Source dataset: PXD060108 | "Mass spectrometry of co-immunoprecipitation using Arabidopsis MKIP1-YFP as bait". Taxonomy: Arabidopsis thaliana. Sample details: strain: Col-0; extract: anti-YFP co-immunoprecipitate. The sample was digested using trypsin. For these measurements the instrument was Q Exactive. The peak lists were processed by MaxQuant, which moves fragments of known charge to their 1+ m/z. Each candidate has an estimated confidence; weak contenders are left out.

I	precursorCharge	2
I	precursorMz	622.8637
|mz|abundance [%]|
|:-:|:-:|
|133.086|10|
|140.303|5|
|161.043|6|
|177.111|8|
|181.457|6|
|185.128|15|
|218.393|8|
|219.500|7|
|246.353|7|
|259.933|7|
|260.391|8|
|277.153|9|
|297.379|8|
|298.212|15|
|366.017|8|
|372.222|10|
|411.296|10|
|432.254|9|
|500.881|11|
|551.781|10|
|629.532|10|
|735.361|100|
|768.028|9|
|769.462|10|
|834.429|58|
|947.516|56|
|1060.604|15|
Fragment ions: b2 185.13; b3 298.21; b4 411.30; y4 432.25; y7 735.36; y8 834.43; y9 947.52; y10 1060.60
What it could be:
* AIILVTSDVSAR, 90%
Molecular formula: C54H97N15O18
Precursor mass error: -0.6 ppm
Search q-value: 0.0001